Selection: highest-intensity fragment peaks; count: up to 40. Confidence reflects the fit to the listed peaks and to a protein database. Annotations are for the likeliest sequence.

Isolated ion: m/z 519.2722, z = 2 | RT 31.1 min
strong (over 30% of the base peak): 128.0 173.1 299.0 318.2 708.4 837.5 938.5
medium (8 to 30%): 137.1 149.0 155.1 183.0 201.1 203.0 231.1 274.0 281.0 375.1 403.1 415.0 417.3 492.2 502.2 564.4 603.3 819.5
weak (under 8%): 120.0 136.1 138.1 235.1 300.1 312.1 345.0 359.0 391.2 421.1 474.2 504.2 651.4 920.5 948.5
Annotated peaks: 155.1 = y1; 318.2 = y2; 417.3 = y3; 564.4 = y4; 651.4 = y5; 708.4 = y6; 837.5 = y7; 938.5 = y8; 201.1 = b2; 474.2 = b5; 137.1 = y1-H2O; 819.5 = y7-H2O; 920.5 = y8-H2O; 183.0 = b2-H2O; 312.1 = b3-H2O; 603.3 = b6-H2O; 173.1 = a2; 120.0 = imm. F; 136.1 = imm. Y
Ranked matches: {"VTEGSFVYK(+8.01)": "confident"}
Formula: C42[13C]6H72N8[15N]2O15
Theoretical neutral mass: 1036.5321 Da
Mass error: -2.1 ppm
Cleavages seen: 8 of 8
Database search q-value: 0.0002
Taxon: Homo sapiens
Residues the ladder does not order: none

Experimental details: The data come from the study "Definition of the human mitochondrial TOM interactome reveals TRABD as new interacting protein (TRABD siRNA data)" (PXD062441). The material is from Homo sapiens. The digesting enzyme was trypsin. How were the spectra acquired? On Orbitrap Ascend, using HCD. Fragments were measured at unit resolution, so match them within 0.5 m/z.